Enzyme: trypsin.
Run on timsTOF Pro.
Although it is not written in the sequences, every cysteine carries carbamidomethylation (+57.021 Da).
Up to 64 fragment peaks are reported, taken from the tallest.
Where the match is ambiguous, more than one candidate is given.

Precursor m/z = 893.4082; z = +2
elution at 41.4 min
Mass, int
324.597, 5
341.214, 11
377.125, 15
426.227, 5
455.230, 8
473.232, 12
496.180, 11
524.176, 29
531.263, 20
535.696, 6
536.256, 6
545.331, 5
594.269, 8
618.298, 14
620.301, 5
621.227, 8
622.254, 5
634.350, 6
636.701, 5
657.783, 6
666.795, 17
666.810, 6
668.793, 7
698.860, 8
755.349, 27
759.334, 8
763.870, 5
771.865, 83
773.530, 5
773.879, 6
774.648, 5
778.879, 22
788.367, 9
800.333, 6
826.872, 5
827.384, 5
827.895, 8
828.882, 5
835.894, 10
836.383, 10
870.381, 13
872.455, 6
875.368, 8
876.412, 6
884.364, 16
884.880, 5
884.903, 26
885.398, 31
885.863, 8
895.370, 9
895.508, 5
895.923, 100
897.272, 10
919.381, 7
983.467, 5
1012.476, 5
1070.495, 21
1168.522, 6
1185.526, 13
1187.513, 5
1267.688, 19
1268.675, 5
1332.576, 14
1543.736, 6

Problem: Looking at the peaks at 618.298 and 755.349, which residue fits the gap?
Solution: The gap is 137.051, which matches histidine (H), residue mass 137.059.

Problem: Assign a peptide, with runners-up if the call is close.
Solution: DQPLFDSLDHSPQMR
P(correct): 99%

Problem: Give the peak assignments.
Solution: y4 531.263, y5 618.298, y6 755.349, y7 870.381, y8 983.467, y9 1070.495, y10 1185.526, y11 1332.576, y11^2 666.810, y13^2 771.865, y14^2 835.894, b10 1168.522, y11-18^2 657.783, y14-17^2 827.384, prec-17^2 884.903, int PLFD 473.232, prec-17^2+i 885.398

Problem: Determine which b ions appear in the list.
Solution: b10.